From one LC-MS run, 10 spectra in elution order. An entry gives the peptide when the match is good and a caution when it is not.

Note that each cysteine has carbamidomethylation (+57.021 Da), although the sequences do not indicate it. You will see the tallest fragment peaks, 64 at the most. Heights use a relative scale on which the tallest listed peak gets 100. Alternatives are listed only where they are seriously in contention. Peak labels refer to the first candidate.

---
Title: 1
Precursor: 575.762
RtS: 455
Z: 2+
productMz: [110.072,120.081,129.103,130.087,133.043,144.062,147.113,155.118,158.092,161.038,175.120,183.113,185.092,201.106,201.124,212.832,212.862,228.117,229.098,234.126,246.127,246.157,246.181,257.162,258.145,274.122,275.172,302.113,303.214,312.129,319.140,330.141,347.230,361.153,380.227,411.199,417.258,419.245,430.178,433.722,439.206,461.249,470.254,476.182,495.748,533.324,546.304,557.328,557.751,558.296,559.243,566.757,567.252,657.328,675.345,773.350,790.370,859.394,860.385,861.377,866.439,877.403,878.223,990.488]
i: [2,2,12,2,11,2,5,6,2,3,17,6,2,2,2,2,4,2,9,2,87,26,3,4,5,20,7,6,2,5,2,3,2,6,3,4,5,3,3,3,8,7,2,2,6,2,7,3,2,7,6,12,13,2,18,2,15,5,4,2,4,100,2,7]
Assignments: 175.12 y1+; 303.21 y2+; 417.26 y3+; 546.30 y4+; 675.35 y5+; 790.37 y6+; 877.40 y7+; 439.21 y7++; 990.49 y8+; 495.75 y8++; 274.12 b2+; 361.15 b3+; 476.18 b4+; 158.09 y1-NH3+; 657.33 y5-H2O+; 773.35 y6-NH3+; 859.39 y7-H2O+; 860.39 y7-NH3+; 133.04 a1+; 246.13 a2+; 566.76 precursor-H2O++; 567.25 precursor-NH3++; 183.11 LS-H2O internal; 201.12 LS internal
First choice: CLSDEENKR (prob. 0.99)
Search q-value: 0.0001 | Protein match: 6-pyruvoyl tetrahydrobiopterin synthase (pts, A5PKS5)

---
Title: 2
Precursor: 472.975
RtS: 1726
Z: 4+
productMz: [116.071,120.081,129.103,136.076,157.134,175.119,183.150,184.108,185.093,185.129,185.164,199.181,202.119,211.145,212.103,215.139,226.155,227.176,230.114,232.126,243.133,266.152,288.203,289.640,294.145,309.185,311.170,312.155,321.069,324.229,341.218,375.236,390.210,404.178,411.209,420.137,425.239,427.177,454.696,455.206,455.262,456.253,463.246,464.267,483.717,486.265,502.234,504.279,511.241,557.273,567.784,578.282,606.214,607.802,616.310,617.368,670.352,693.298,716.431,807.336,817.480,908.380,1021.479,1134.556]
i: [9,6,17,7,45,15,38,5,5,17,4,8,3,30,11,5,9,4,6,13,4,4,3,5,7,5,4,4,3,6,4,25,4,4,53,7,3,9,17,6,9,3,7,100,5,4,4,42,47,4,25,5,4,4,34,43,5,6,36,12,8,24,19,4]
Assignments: 175.12 y1+; 390.21 y3+; 427.18 b7++; 483.72 b8++; 1134.56 y9-NH3+; 567.78 y9-NH3++; 136.08 imm. Y
First choice: ERDHAEDLLEYQNTR (prob. 0.90)
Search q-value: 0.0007

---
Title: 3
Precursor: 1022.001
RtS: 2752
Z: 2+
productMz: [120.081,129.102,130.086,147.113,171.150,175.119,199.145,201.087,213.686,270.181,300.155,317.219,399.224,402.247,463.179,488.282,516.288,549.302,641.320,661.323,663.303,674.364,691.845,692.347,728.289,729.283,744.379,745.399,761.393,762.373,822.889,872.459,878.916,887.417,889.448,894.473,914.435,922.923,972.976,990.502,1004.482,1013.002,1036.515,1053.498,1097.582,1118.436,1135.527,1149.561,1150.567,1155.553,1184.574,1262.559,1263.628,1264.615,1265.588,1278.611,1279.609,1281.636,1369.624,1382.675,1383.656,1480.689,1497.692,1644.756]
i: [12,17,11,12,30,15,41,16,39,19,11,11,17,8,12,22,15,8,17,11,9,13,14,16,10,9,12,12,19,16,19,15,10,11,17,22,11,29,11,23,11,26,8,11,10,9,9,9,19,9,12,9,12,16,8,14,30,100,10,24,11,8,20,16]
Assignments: 147.11 y1+; 317.22 y3+; 488.28 y5+; 674.36 y6+; 761.39 y7+; 889.45 y8+; 990.50 y9+; 1184.57 y11+; 1281.64 y12+; 641.32 y12++; 1382.68 y13+; 691.85 y13++; 1497.69 y14+; 1644.76 y15+; 822.89 y15++; 887.42 y16++; 922.92 y17++; 199.15 b2+; 270.18 b3+; 399.22 b4+; 661.32 b6+; 762.37 b7+; 1053.50 b10+; 1369.62 b13+; 129.10 y1-H2O+; 130.09 y1-NH3+; 744.38 y7-NH3+; 1263.63 y12-H2O+; 1480.69 y14-NH3+; 1264.62 b12-H2O+; 1265.59 b12-NH3+; 171.15 a2+; 1013.00 precursor-H2O++; 201.09 AE internal; 300.16 VAE internal; 463.18 AEFD internal; 120.08 imm. F; 692.35 y13++ isotope
First choice: VVAEFDTPGHTQSWGNGIK (prob. 0.99)
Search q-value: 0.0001 | Protein match: Beta-hexosaminidase (hexb, A0A8M2BJ34)

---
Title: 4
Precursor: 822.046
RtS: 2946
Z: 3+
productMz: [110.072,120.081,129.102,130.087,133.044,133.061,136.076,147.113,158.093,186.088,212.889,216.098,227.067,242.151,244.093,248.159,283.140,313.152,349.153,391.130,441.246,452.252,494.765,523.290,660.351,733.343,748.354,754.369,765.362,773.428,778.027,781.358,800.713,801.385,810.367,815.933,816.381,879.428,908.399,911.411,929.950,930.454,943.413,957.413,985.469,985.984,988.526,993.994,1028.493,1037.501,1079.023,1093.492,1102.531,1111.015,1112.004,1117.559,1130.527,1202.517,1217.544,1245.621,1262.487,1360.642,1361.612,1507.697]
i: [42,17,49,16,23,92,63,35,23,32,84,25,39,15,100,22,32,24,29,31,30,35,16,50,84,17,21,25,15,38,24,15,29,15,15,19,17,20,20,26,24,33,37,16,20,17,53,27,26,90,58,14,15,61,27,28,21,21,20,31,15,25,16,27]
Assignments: 147.11 y1+; 248.16 y2+; 452.25 y4+; 523.29 y5+; 660.35 y6+; 773.43 y7+; 988.53 y9+; 494.77 y9++; 1117.56 y10+; 1245.62 y12+; 1360.64 y13+; 1507.70 y14+; 754.37 y14++; 879.43 y16++; 929.95 y17++; 993.99 y18++; 1037.50 y19++; 1111.02 y20++; 244.09 b2+; 391.13 b3+; 957.41 b8+; 129.10 y1-H2O+; 130.09 y1-NH3+; 985.47 y18-NH3++; 1028.49 y19-H2O++; 1079.02 y20-CH4SO++; 227.07 b2-NH3+; 216.10 a2+; 800.71 precursor-CH4SO+++; 816.38 precursor-NH3+++; 242.15 QI internal; 110.07 imm. H; 120.08 imm. F; 930.45 y17++ isotope
First choice: DQM(+15.99)SQTLHFDGAESQIHAGFTK (prob. 0.99)
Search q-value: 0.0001 | Protein match: Serpin B6 (serpinb1l3, Q7T309)

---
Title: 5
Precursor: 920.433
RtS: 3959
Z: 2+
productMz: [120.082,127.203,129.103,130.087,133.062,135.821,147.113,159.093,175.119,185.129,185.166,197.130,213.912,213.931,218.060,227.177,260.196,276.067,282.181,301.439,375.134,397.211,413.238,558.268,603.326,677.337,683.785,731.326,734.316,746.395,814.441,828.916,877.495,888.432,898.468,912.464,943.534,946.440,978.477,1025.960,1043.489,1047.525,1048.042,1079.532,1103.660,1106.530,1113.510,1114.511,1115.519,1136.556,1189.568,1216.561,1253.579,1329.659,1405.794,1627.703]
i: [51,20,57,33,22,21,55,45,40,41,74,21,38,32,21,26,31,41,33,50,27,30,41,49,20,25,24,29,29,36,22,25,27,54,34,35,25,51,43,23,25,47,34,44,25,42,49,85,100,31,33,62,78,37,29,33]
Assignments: 147.11 y1+; 260.20 y2+; 746.40 y6+; 978.48 y8+; 1106.53 y9+; 1253.58 y10+; 1627.70 y13+; 734.32 b6+; 129.10 y1-H2O+; 130.09 y1-NH3+; 1189.57 y10-CH4SO+; 185.17 a2+; 888.43 precursor-CH4SO++; 375.13 VDC internal
First choice: IVDCVM(+15.99)QMTEEDILK (prob. 0.99)
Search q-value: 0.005 | Protein match: Uncharacterized protein ces2b (ces2b, A0A8M9PZ17)

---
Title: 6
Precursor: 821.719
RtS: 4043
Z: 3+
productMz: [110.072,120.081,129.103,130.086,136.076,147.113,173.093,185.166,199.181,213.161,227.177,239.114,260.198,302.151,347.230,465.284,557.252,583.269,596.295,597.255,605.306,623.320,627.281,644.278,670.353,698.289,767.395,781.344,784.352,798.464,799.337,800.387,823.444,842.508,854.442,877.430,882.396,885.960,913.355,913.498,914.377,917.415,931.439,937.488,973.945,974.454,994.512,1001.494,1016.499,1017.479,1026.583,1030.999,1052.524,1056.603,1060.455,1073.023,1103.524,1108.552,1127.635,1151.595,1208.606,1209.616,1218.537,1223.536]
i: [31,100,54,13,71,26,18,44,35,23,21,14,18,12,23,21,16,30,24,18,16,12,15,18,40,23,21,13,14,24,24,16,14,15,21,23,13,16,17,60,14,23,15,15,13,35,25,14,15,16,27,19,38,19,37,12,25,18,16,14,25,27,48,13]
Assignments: 260.20 y2+; 347.23 y3+; 670.35 y6+; 623.32 y11++; 173.09 b2+; 974.45 b9+; 1218.54 b11+; 302.15 b3-H2O+; 800.39 precursor-CH4SO+++; 110.07 imm. H; 120.08 imm. F
First choice: ATFSISHTEEDPFM(+15.99)AIHADSKL (prob. 0.90)
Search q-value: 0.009 | Protein match: Alpha-amylase (amy2al2, Q6DHR7)

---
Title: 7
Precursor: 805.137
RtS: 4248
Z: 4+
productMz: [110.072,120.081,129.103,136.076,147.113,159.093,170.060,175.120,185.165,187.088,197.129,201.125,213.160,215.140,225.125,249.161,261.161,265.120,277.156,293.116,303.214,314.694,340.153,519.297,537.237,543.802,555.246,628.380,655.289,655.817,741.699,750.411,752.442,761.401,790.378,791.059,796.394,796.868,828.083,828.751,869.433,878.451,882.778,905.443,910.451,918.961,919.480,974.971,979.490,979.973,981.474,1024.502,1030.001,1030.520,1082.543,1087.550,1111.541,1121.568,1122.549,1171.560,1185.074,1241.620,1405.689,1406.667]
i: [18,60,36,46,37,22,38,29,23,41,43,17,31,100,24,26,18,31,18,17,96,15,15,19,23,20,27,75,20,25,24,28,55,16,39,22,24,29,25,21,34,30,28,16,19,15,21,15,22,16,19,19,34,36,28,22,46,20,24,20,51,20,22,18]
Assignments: 175.12 y1+; 303.21 y2+; 628.38 y5+; 314.69 y5++; 878.45 y15++; 979.49 y17++; 1030.00 y18++; 1111.54 y19++; 1185.07 y20++; 790.38 y20+++; 1241.62 y21++; 828.08 y21+++; 543.80 y9-NH3++; 869.43 y15-H2O++; 225.13 b2-H2O+; 340.15 b3-H2O+; 555.25 b5-H2O+; 215.14 a2+; 201.13 SL internal; 249.16 YI-CO internal; 261.16 IF internal; 265.12 TY internal; 277.16 YI internal; 110.07 imm. H; 120.08 imm. F; 136.08 imm. Y
First choice: ELDNTYIFYTSDHGYHTGQFSLPIDKR (prob. 0.90)
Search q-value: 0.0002 | Protein match: N-acetylglucosamine-6-sulfatase (gnsb, A0A0R4IMG2)

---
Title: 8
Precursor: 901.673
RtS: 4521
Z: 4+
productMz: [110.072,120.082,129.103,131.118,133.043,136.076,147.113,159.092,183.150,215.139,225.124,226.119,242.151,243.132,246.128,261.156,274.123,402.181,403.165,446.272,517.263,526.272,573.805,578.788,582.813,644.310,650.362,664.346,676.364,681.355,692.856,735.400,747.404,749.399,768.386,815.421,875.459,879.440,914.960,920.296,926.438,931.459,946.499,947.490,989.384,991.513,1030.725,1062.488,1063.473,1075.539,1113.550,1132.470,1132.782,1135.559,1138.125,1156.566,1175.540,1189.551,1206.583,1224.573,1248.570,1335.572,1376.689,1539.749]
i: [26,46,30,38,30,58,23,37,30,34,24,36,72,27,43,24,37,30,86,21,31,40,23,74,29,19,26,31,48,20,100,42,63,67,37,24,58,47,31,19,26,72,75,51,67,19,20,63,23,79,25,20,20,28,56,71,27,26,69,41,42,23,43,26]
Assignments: 147.11 y1+; 681.36 y7+; 768.39 y8+; 931.46 y9+; 1156.57 y11+; 578.79 y11++; 1175.54 b10+; 1335.57 b11+; 1224.57 b22++; 129.10 y1-H2O+; 110.07 imm. H; 120.08 imm. F; 133.04 imm. C(cam); 136.08 imm. Y; 159.09 imm. W
First choice: SPSHPFFMMLCPPAPHSPWTAAPQYSGSFSGVK (prob. 0.60)
Probably co-isolated: ISVHYNIHSLYGLMEAQATESALR (3+, m/z 901.79): 446.27 y4+; 676.36 y6+; 747.40 y7+; 875.46 y8+; 946.50 y9+; 1075.54 y10+; 1206.58 y11+; 1376.69 y13+; 1539.75 y14+

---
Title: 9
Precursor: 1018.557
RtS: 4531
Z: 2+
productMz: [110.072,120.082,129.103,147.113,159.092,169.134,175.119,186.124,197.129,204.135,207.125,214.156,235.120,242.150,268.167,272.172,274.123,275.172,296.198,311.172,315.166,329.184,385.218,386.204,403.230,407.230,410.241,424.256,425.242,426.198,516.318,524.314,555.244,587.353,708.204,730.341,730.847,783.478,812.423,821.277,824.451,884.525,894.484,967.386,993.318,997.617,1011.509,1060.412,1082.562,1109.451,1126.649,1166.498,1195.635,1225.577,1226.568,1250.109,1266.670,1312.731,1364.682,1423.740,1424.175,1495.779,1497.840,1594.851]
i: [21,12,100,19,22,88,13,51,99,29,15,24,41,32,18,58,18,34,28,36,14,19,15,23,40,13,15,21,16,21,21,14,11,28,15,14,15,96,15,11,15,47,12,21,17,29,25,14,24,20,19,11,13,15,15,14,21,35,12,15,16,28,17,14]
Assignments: 812.42 y7+; 1011.51 y10+; 1082.56 y11+; 1195.64 y12+; 1266.67 y13+; 1495.78 y15+; 1594.85 y16+; 242.15 b2+; 329.18 b3+; 311.17 b3-H2O+; 424.26 b4-H2O+; 425.24 b4-NH3+; 524.31 b5-NH3+; 824.45 b8-NH3+; 214.16 a2+; 110.07 imm. H
First choice: QLSIVTQAIAGAAHTLDDVI (prob. 0.90)
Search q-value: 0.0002 | Protein match: Aminopeptidase NAALADL1 (naaladl1, A2BGQ8)

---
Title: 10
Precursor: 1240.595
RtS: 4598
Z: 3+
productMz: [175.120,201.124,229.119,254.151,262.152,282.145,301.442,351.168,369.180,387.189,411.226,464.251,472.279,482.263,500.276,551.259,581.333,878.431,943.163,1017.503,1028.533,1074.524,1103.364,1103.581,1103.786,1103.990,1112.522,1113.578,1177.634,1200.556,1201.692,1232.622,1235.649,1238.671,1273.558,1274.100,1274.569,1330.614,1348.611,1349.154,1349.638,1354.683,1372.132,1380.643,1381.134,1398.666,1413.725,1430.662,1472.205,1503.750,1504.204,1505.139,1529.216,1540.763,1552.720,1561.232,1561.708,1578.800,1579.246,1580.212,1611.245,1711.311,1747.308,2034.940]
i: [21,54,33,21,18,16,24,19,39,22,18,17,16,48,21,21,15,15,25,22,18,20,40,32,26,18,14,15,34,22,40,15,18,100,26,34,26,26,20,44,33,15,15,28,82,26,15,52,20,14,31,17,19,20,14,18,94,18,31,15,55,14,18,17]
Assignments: 175.12 y1+; 464.25 y8++; 1028.53 y9+; 1238.67 y11+; 1017.50 y17++; 1273.56 y21++; 1380.64 y23++; 1561.23 y26++; 229.12 b2+; 387.19 b4+; 500.28 b5+; 1372.13 y23-NH3++; 1552.72 y26-NH3++; 282.15 b3-H2O+; 369.18 b4-H2O+; 482.26 b5-H2O+; 581.33 b6-H2O+; 201.12 a2+; 472.28 a5+; 1381.13 y23++ isotope
First choice: EVASLVDFVTIM(+15.99)SYDYHGHWDPITGHNSPLFR (prob. 0.90)
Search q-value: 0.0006 | Protein match: chitinase (chia.1, Q7ZVF1)

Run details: The analysed material came from Danio rerio. Protease used: trypsin. Acquisition: HCD on Q Exactive HF.